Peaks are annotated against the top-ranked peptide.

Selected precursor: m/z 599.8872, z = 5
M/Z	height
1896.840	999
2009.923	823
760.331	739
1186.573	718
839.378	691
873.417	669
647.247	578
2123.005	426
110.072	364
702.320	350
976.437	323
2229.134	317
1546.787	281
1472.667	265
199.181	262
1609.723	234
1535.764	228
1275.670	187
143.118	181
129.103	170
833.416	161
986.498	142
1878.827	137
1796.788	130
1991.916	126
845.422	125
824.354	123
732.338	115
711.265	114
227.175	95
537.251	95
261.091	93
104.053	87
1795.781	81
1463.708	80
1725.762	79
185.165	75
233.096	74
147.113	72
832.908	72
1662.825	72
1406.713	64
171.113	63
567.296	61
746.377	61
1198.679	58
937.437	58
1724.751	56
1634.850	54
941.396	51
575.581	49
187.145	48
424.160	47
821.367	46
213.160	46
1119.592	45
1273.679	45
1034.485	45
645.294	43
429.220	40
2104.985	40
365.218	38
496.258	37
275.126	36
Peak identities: 104.053 (Imm-M), 110.072 (Imm-H), 199.181 (int(LL-CO)), 227.175 (int(LL)), 275.126 (int(HH)), 424.160 (int(DHGN)), 429.220 (y3), 537.251 (y14 3+), 645.294 (y5), 647.247 (b5), 702.320 (y6), 732.338 (a6), 760.331 (b6), 821.367 (y7-H2O), 839.378 (y7), 845.422 (a7), 873.417 (b7), 976.437 (y8), 986.498 (b8), 1186.573 (y10), 1472.667 (y13), 1609.723 (y14), 1724.751 (y15), 1725.762 (y15 13C), 1795.781 (y16), 1796.788 (y16 13C), 1878.827 (y17-H2O), 1896.840 (y17), 1991.916 (y18-H2O), 2009.923 (y18), 2104.985 (y19-H2O), 2123.005 (y19)
Top hit: MREDDLLIITADHGNDPIHHGTDH(ox)TR - moderate
Precursor neutral mass: 2994.400 Da

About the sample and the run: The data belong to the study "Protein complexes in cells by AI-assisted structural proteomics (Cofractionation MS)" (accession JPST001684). Organism of origin: Bacillus subtilis subsp. subtilis str. 168. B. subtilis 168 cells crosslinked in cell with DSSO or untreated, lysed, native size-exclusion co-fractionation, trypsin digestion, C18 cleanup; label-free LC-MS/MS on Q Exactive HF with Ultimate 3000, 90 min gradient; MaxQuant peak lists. The sample: strain: 168. The proteins were cleaved with trypsin.